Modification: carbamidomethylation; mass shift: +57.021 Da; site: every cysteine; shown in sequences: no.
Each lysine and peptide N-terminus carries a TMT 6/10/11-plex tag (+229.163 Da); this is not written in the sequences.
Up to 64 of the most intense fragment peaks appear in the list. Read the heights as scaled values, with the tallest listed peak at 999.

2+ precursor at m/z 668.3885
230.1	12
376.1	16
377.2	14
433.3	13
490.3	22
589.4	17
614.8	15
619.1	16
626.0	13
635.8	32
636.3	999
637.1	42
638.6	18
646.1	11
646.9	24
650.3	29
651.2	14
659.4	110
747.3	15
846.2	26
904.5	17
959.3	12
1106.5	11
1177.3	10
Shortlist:
#1 M(+15.99)IVQENK [90%]
PTMs: oxidation on M1
Theoretical neutral mass: 1334.7634 Da
Precursor error: -0.7 ppm
Matched intensity: 8%
Bonds covered: 1 of 6
Measured neutral mass: 1334.762 Da
Order taken from the database: M1-N6
What each peak is:
m/z 376.1: y1
m/z 659.4: prec-H2O^2

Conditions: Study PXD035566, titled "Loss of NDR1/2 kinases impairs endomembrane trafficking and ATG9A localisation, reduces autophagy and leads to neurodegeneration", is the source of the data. The origin of the sample is Mus musculus. Hippocampus lysis, trypsin digestion, TMT 10-plex labelling, pooling, C18 cleanup, sequential TiO2/Fe-NTA phosphoenrichment (flow-through for total proteome), high-pH reversed-phase fractionation; DDA on Orbitrap Eclipse with HCD MS2 or SPS MS3. Enzyme: trypsin. These are CID spectra acquired on Orbitrap Eclipse. Low-resolution MS/MS; allow 0.5 m/z on fragment masses.